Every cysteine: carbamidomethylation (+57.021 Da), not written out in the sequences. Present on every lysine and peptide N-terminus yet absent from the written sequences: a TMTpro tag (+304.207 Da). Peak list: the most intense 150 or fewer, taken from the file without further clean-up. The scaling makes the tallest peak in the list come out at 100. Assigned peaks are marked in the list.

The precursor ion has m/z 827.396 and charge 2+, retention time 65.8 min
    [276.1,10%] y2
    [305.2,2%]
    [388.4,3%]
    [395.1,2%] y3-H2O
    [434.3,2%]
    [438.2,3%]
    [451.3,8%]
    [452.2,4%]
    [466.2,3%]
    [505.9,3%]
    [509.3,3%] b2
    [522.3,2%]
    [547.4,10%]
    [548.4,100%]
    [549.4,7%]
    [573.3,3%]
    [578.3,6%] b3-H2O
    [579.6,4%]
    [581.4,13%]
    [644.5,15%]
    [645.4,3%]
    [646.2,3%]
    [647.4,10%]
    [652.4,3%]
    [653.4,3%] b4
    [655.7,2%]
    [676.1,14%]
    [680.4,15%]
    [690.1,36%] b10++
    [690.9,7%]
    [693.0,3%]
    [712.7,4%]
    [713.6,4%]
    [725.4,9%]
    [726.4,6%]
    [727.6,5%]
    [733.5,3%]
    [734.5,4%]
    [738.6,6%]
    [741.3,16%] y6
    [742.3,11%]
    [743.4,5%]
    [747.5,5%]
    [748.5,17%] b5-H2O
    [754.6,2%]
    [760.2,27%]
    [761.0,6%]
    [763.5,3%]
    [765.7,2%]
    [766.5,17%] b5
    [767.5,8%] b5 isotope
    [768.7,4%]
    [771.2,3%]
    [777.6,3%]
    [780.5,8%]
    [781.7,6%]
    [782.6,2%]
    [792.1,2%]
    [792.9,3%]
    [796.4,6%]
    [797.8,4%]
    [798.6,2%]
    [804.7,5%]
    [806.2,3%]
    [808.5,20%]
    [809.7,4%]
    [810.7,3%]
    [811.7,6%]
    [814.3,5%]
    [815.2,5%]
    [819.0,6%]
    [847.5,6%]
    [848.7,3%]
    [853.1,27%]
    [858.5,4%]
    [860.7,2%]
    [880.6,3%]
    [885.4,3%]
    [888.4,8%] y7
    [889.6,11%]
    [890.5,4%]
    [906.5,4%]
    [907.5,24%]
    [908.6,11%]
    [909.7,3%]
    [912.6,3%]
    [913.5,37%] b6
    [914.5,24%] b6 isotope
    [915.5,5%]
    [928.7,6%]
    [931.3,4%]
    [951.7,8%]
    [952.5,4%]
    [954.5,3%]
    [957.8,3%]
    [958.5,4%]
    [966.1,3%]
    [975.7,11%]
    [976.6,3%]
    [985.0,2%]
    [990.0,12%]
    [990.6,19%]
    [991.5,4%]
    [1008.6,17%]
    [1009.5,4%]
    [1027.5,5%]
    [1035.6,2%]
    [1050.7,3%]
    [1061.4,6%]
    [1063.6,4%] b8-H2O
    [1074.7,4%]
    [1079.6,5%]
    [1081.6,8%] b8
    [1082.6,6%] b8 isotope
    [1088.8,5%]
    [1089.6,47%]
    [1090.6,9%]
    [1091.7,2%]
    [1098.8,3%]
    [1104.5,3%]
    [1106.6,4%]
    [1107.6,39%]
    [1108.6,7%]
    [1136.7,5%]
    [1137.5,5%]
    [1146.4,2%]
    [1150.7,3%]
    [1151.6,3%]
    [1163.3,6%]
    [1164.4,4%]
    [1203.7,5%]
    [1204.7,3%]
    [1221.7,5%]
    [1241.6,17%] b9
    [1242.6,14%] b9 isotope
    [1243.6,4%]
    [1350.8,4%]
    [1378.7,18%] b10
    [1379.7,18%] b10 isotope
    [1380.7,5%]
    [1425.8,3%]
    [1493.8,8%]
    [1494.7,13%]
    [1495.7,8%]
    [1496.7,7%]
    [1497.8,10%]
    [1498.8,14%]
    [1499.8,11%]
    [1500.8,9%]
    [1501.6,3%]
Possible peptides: {"GFSGIFPACHPC": "99%"}
Modified residues: only the fixed ones | Molecular formula: C68[13C]7H109N17[15N]2O19S2 | Intensity explained: 22% | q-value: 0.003 | Protein: Laminin subunit beta-2 (LAMB2, P55268) | Neutral mass: 1652.777 Da

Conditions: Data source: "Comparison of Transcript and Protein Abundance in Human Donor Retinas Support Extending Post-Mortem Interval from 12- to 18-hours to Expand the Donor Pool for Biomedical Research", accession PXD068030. Taxonomy: Homo sapiens. Digestion enzyme: trypsin. The instrument in this experiment was Orbitrap Eclipse; ions were fragmented by CID. MS2 resolution: low (0.5 m/z tolerance).